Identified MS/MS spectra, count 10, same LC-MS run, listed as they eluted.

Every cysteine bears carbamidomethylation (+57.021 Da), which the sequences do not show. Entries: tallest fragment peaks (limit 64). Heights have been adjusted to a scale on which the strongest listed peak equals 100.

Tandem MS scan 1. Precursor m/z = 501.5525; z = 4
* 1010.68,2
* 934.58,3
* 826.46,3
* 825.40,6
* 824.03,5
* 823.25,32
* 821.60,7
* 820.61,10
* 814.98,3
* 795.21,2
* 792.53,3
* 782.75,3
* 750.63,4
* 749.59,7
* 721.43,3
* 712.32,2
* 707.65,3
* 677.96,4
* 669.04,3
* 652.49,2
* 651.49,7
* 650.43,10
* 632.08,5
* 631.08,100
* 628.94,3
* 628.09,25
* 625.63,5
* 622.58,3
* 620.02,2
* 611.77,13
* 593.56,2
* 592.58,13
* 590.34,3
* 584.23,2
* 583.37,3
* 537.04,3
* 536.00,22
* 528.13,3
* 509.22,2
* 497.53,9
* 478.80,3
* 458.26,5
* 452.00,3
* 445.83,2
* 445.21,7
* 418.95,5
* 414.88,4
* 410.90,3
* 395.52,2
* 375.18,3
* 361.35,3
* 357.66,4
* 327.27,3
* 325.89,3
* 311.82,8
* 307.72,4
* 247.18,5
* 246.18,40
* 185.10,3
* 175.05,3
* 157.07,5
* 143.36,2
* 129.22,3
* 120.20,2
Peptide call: IGLRPIVAINKVDRPDAR, probability 99%
Mods: none
Calculated mass: 2002.1800 Da
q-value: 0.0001
Species: Methylorubrum extorquens
Fragment assignments:
m/z 175.05: y1 +R
m/z 246.18: y2 +A
m/z 361.35: y3 +D
m/z 458.26: y4 +P
m/z 536.00: y9(2+)
m/z 592.58: y10(2+) +I
m/z 628.09: y11(2+) +A
m/z 611.77: y16(3+)
m/z 631.08: y17(3+) +G
m/z 650.43: b6
m/z 749.59: b7 +V
m/z 820.61: b8 +A
m/z 712.32: y6-NH3
m/z 750.63: b7 13C

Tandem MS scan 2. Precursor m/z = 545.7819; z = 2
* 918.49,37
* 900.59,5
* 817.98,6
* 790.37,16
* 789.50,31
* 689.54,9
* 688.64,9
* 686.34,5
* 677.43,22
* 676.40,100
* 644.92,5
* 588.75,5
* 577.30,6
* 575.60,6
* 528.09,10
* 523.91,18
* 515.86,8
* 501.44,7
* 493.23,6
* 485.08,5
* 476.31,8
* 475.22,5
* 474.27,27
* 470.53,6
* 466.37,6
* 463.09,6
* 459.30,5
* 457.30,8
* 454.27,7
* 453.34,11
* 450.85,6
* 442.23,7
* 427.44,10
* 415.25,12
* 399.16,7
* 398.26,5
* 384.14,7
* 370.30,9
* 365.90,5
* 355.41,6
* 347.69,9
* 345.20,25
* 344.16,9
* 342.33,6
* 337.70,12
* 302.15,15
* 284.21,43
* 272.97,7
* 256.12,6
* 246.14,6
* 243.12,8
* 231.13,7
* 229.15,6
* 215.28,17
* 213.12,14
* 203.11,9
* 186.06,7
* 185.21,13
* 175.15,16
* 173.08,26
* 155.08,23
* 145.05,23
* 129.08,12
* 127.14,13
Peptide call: ATELMAEVAR, probability 99%
Mods: none
Calculated mass: 1089.5488 Da
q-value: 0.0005
Species: Methylorubrum extorquens
Fragment assignments:
m/z 175.15: y1 +R
m/z 246.14: y2 +A
m/z 345.20: y3 +V
m/z 474.27: y4 +E
m/z 676.40: y6 +MA
m/z 789.50: y7 +L
m/z 918.49: y8 +E
m/z 173.08: b2 +AT
m/z 302.15: b3 +E
m/z 415.25: b4 +L
m/z 229.15: y2-NH3
m/z 457.30: y4-NH3
m/z 155.08: b2-H2O
m/z 284.21: b3-H2O
m/z 145.05: a2
m/z 475.22: y4 13C
m/z 677.43: y6 13C
m/z 790.37: y7 13C

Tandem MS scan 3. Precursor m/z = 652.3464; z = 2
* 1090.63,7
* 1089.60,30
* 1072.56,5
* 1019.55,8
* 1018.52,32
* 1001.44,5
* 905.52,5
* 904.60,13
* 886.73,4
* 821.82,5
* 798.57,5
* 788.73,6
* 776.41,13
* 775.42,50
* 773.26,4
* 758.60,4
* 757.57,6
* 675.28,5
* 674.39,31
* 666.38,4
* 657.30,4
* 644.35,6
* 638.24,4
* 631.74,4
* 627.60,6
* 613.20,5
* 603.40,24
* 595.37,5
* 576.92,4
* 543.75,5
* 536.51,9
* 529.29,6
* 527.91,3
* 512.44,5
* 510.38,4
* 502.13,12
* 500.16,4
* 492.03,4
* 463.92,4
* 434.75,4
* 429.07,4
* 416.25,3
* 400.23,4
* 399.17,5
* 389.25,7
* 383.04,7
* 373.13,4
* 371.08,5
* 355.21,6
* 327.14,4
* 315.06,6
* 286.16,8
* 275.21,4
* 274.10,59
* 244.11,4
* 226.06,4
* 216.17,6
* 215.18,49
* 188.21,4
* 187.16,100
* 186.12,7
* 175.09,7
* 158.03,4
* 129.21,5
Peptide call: TLANETATLDVR, probability 99%
Mods: none
Calculated mass: 1302.6779 Da
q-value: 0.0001
Fragment assignments:
m/z 175.09: y1 +R
m/z 274.10: y2 +V
m/z 389.25: y3 +D
m/z 502.13: y4 +L
m/z 603.40: y5 +T
m/z 674.39: y6 +A
m/z 775.42: y7 +T
m/z 904.60: y8 +E
m/z 1018.52: y9 +N
m/z 1089.60: y10 +A
m/z 215.18: b2 +TL
m/z 286.16: b3 +A
m/z 400.23: b4 +N
m/z 529.29: b5 +E
m/z 158.03: y1-NH3
m/z 657.30: y6-NH3
m/z 1001.44: y9-NH3
m/z 1072.56: y10-NH3
m/z 536.51: y10-H2O(2+)
m/z 613.20: b6-NH3
m/z 187.16: a2
m/z 675.28: y6 13C
m/z 776.41: y7 13C
m/z 905.52: y8 13C
m/z 1019.55: y9 13C
m/z 1090.63: y10 13C

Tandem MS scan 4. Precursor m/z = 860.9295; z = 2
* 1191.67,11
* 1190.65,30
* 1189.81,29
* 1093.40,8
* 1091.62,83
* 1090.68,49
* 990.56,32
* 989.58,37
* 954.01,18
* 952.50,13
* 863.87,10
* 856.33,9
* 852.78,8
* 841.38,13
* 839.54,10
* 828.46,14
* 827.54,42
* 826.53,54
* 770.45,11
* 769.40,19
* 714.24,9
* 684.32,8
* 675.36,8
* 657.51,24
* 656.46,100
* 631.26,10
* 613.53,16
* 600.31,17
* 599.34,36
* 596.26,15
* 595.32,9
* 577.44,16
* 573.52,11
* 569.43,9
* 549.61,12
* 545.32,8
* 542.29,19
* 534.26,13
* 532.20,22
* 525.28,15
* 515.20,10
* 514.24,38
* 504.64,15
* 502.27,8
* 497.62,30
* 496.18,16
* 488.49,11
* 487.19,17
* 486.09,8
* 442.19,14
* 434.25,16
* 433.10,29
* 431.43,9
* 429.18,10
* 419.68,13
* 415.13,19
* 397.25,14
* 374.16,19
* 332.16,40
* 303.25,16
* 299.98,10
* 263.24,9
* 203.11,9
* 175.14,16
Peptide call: TTDDVVTYGLGPQAQR, probability 99%
Mods: none
Calculated mass: 1719.8428 Da
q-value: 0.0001
Fragment assignments:
m/z 303.25: y2 +QR
m/z 374.16: y3 +A
m/z 502.27: y4 +Q
m/z 599.34: y5 +P
m/z 656.46: y6 +G
m/z 769.40: y7 +L
m/z 826.53: y8 +G
m/z 989.58: y9 +Y
m/z 1090.68: y10 +T
m/z 1189.81: y11 +V
m/z 595.32: y11(2+)
m/z 203.11: b2 +TT
m/z 433.10: b4 +DD
m/z 532.20: b5 +V
m/z 631.26: b6 +V
m/z 952.50: b9 +TYG
m/z 415.13: b4-H2O
m/z 514.24: b5-H2O
m/z 714.24: b7-H2O
m/z 175.14: y1 or a2
m/z 852.78: p-NH3(2+)
m/z 515.20: b5-H2O 13C
m/z 600.31: y5 13C
m/z 657.51: y6 13C
m/z 770.45: y7 13C

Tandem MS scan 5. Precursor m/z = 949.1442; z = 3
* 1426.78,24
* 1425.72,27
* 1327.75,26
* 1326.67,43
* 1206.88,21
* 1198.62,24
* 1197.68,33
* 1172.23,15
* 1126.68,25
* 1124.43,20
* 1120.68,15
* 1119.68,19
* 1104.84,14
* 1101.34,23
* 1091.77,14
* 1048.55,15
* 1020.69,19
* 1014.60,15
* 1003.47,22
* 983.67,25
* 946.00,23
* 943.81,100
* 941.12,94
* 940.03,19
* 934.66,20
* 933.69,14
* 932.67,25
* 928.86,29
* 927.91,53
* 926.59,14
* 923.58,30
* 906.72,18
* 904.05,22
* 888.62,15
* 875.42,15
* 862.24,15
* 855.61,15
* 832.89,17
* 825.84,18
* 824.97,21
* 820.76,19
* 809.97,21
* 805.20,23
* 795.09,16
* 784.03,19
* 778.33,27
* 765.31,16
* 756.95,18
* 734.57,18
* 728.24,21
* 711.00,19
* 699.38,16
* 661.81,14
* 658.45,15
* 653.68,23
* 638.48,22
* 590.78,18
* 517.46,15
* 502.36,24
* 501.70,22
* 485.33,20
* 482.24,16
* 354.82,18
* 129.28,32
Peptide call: RVVVSTYQSVSGAGKEAMDELFSQTR, probability 90%
Mods: none
Calculated mass: 2844.4076 Da
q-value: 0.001
Fragment assignments:
m/z 638.48: y5
m/z 1126.68: y9
m/z 1197.68: y10 +A
m/z 1326.67: y11 +E
m/z 820.76: y15(2+)
m/z 1020.69: b9
m/z 1119.68: b10 +V
m/z 1206.88: b11 +S
m/z 824.97: b16(2+)
m/z 983.67: b19(2+) +AMD
m/z 699.38: b20(3+) +E
m/z 1104.84: b21(2+) +L
m/z 129.28: a1
m/z 1091.77: a10
m/z 1120.68: b10 13C
m/z 1198.62: y10 13C
m/z 1327.75: y11 13C

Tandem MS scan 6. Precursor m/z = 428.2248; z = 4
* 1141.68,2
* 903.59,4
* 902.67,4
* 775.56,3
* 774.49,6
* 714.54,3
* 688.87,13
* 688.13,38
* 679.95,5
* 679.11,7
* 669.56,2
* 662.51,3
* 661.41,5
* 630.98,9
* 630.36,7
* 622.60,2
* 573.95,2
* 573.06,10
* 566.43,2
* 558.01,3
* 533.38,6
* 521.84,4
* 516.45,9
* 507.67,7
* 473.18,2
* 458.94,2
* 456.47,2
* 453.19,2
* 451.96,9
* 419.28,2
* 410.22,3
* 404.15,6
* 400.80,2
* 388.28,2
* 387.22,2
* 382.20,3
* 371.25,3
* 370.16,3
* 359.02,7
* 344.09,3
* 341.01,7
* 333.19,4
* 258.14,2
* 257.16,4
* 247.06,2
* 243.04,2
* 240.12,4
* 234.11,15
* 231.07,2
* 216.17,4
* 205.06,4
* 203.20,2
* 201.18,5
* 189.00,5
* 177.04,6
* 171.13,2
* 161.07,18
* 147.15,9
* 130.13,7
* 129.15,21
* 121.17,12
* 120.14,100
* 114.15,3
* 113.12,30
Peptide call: FGMDDLEKLKEAVSK, probability 99%
Mods: none
Calculated mass: 1708.8706 Da
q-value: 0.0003
Species: Methylorubrum extorquens
Fragment assignments:
m/z 147.15: y1 +K
m/z 234.11: y2 +S
m/z 333.19: y3 +V
m/z 404.15: y4 +A
m/z 533.38: y5 +E
m/z 661.41: y6 +K
m/z 774.49: y7 +L
m/z 902.67: y8 +K
m/z 451.96: y8(2+)
m/z 573.06: y10(2+) +LE
m/z 630.36: y11(2+) +D
m/z 688.13: y12(2+) +D
m/z 205.06: b2 +FG
m/z 129.15: y1-H2O
m/z 216.17: y2-H2O
m/z 177.04: a2
m/z 516.45: y9(2+) or b9-H2O(2+)
m/z 120.14: imm. F
m/z 662.51: y6 13C
m/z 775.56: y7 13C

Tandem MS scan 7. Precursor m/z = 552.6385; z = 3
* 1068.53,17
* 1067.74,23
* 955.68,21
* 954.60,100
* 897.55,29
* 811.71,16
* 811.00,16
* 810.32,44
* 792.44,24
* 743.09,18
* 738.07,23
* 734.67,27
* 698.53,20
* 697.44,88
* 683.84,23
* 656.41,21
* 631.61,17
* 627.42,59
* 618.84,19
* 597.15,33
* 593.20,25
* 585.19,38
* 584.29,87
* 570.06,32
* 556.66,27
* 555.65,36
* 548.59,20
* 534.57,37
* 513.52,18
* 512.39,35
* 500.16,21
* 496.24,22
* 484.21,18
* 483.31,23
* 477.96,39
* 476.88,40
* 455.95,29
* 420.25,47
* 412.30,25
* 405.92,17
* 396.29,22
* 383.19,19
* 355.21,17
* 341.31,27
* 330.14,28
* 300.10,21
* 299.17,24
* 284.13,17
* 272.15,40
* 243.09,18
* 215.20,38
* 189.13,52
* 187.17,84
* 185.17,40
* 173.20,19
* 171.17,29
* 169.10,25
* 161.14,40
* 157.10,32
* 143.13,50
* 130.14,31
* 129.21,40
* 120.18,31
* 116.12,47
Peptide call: STTIDALGSLLTAAGHK, probability 99%
Mods: none
Calculated mass: 1654.8890 Da
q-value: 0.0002
Species: Methylorubrum extorquens
Fragment assignments:
m/z 284.13: y2 +HK
m/z 341.31: y3 +G
m/z 412.30: y4 +A
m/z 483.31: y5 +A
m/z 584.29: y6 +T
m/z 697.44: y7 +L
m/z 405.92: y8(2+) +L
m/z 897.55: y9 +S
m/z 954.60: y10 +G
m/z 1067.74: y11 +L
m/z 534.57: y11(2+)
m/z 570.06: y12(2+) +A
m/z 627.42: y13(2+) +D
m/z 683.84: y14(2+) +I
m/z 734.67: y15(2+) +T
m/z 189.13: b2 +ST
m/z 129.21: y1-H2O
m/z 272.15: b3-H2O
m/z 161.14: a2
m/z 171.17: y3(2+) or b2-H2O
m/z 585.19: y6 13C
m/z 698.53: y7 13C
m/z 955.68: y10 13C

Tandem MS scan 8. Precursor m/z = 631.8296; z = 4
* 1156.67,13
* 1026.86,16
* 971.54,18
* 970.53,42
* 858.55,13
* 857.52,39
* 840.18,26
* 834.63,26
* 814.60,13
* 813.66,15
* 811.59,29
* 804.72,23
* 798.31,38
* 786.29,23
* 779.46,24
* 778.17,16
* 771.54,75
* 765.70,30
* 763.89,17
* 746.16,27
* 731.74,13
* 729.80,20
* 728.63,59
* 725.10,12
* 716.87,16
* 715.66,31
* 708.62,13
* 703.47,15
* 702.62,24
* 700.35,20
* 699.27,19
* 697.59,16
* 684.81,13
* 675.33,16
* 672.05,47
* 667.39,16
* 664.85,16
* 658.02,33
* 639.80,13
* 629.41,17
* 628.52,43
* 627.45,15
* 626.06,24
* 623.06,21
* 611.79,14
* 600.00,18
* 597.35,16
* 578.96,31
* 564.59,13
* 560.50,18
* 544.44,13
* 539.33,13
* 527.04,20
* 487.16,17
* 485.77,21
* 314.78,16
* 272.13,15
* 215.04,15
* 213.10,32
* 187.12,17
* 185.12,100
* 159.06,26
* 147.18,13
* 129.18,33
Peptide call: IVETAIRDAFDHWLAASPAQANK, probability 99%
Mods: none
Calculated mass: 2523.2870 Da
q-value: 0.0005
Species: Methylorubrum extorquens
Fragment assignments:
m/z 147.18: y1 +K
m/z 628.52: y6
m/z 715.66: y7 +S
m/z 786.29: y8 +A
m/z 857.52: y9 +A
m/z 970.53: y10 +L
m/z 578.96: y11(2+) +W
m/z 728.63: y20(3+)
m/z 771.54: y21(3+) +E
m/z 213.10: b2 +IV
m/z 684.81: b12(2+)
m/z 778.17: b13(2+) +W
m/z 834.63: b14(2+) +L
m/z 129.18: y1-H2O
m/z 185.12: a2
m/z 1156.67: y11 or y21(2+)
m/z 159.06: imm. W
m/z 629.41: y6 13C
m/z 858.55: y9 13C
m/z 971.54: y10 13C

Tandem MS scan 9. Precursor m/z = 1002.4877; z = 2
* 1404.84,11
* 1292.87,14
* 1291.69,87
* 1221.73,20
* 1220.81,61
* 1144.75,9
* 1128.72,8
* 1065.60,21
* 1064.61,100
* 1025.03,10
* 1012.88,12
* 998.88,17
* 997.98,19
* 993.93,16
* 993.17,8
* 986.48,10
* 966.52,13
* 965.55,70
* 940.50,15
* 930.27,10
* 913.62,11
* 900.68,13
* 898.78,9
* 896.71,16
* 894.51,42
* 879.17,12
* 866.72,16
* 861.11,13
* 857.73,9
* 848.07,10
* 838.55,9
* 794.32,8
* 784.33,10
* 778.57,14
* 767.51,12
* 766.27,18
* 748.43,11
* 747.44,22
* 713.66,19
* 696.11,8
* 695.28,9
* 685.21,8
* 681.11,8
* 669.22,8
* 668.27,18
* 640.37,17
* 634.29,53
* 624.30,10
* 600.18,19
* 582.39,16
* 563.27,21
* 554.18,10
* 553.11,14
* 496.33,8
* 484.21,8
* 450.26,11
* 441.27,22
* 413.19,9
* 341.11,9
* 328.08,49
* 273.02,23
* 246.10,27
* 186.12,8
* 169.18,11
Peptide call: SGQPDDIAGVVAFLASDDAR, probability 99%
Mods: none
Calculated mass: 2002.9596 Da
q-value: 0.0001
Fragment assignments:
m/z 246.10: y2 +AR
m/z 563.27: y5 +SDD
m/z 634.29: y6 +A
m/z 747.44: y7 +L
m/z 894.51: y8 +F
m/z 965.55: y9 +A
m/z 1064.61: y10 +V
m/z 1220.81: y12 +GV
m/z 1291.69: y13 +A
m/z 1404.84: y14 +I
m/z 866.72: y17(2+) +PDD
m/z 273.02: b3 +SGQ
m/z 600.18: b6 +PDD
m/z 784.33: b8 +IA
m/z 940.50: b10 +GV
m/z 695.28: b7-H2O
m/z 582.39: y11(2+) or b6-H2O
m/z 748.43: y7 13C
m/z 966.52: y9 13C
m/z 1065.60: y10 13C
m/z 1221.73: y12 13C
m/z 1292.87: y13 13C

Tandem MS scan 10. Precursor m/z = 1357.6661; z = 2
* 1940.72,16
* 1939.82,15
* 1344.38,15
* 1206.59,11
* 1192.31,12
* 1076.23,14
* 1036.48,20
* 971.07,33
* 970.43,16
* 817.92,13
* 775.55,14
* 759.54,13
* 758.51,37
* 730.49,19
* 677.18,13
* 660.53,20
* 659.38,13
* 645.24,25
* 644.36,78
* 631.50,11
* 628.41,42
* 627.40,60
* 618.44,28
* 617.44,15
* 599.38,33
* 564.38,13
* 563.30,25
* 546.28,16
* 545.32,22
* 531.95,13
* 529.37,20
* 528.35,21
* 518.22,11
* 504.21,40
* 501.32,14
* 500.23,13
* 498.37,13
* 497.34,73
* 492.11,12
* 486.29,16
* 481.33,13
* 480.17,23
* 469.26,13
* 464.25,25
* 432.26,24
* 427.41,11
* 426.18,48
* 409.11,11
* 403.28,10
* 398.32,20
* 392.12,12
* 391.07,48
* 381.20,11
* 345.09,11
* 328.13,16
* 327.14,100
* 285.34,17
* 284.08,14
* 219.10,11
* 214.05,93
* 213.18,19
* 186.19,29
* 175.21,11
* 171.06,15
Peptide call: NVLVAFMPWNGYNFEDSILLSER, probability 99%
Mods: none
Calculated mass: 2713.3210 Da
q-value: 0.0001
Species: Methylorubrum extorquens
Fragment assignments:
m/z 175.21: y1 +R
m/z 391.07: y3 +SE
m/z 504.21: y4 +L
m/z 617.44: y5 +L
m/z 730.49: y6 +I
m/z 1939.82: y16
m/z 970.43: y16(2+)
m/z 214.05: b2 +NV
m/z 327.14: b3 +L
m/z 426.18: b4 +V
m/z 497.34: b5 +A
m/z 644.36: b6 +F
m/z 775.55: b7 +M
m/z 486.29: y4-H2O
m/z 409.11: b4-NH3
m/z 480.17: b5-NH3
m/z 627.40: b6-NH3
m/z 186.19: a2
m/z 469.26: a5
m/z 392.12: y3 13C
m/z 498.37: b5 13C
m/z 645.24: b6 13C
m/z 1940.72: y16 13C

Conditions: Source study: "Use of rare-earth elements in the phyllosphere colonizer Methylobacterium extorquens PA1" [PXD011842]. The sample was obtained from Methylorubrum extorquens PA1. Recorded for this sample: strain: PA1; material: bacterial cells. Digestion was done with trypsin. Instrument: Orbitrap Fusion, HCD. Fragment masses are of low resolution, good to about 0.5 m/z.